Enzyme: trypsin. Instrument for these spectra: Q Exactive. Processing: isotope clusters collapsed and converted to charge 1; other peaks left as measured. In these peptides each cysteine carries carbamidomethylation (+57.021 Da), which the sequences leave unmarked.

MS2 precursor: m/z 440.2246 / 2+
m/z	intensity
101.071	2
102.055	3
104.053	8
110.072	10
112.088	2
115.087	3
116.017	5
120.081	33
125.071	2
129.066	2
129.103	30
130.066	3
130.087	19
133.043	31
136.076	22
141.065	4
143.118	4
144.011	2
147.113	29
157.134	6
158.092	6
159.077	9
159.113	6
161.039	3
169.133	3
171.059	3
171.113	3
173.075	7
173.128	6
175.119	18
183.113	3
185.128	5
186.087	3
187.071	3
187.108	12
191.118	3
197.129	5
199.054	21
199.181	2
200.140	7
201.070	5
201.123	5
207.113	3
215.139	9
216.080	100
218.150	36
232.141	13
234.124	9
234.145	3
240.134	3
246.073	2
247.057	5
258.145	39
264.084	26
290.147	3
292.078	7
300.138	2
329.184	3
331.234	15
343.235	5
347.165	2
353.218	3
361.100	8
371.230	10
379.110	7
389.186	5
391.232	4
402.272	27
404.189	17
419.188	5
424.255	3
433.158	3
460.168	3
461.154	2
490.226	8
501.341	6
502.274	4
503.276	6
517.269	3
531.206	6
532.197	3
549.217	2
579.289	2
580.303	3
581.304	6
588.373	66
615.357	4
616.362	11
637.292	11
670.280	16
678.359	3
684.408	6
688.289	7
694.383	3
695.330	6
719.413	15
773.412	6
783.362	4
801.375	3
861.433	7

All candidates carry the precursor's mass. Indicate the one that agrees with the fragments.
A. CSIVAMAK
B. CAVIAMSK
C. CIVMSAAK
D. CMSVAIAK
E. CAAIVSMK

D fits best. Count of matched b and y ions: 3 for A, 3 for B, 3 for C, 10 for D and 2 for E.

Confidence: 99%
Marked peaks:
147.113 y1+
218.150 y2+
331.234 y3+
402.272 y4+
501.341 y5+
588.373 y6+
719.413 y7+
292.078 b2+
379.110 b3+
549.217 b5+
129.103 y1-H2O+
130.087 y1-NH3+
200.140 y2-H2O+
201.123 y2-NH3+
361.100 b3-H2O+
460.168 b4-H2O+
531.206 b5-H2O+
133.043 a1+
264.084 a2+
240.134 internal SVA-H2O
258.145 internal SVA
371.230 internal SVAI
389.186 internal MSVA
104.053 immonium M